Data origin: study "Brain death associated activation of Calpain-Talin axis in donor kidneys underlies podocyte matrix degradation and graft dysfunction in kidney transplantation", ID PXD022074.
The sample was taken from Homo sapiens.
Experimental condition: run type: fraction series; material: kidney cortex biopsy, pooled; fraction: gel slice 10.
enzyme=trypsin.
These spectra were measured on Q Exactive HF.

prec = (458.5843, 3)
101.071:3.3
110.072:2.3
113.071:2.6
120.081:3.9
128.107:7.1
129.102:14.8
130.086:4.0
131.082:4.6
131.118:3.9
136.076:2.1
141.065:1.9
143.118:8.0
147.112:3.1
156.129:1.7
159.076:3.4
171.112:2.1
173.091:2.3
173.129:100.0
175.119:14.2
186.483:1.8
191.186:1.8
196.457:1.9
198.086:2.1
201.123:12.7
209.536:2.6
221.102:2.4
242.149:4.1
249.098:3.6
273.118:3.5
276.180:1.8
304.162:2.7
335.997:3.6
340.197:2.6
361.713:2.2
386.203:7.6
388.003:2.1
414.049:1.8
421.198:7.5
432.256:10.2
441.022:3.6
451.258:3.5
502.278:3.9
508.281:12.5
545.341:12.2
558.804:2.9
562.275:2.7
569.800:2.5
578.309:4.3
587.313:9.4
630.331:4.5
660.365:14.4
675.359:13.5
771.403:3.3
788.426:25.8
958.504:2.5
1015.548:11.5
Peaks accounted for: 101.07 is Q immonium | 131.08 is GT-CO internal | 141.07 is GT-H2O internal | 143.12 is IG-CO internal | 159.08 is GT internal | 171.11 is IG internal | 173.13 is a2+ | 175.12 is y1+ | 201.12 is b2+ | 242.15 is IQ internal | 273.12 is GTGG internal | 304.16 is y2+ | 386.20 is y6-NH3++ | 432.26 is y3+ | 451.26 is y7++ | 508.28 is y9++ | 545.34 is y4+ | 558.80 is y10++ | 578.31 is y11-H2O++ | 587.31 is y11++ | 660.37 is y5+ | 771.40 is y6-NH3+ | 788.43 is y6+ | 1015.55 is y9+
Leading candidate: SIGTGGIQDLKER (secure)
Modified residues: none
Formula: C57H100N18O21
Mass error: +0.0 ppm
Share of listed intensity explained: 70%
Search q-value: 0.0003
From protein: Exocyst complex component 5 (EXOC5, O00471)
Residues whose order the peaks leave open: S1-I2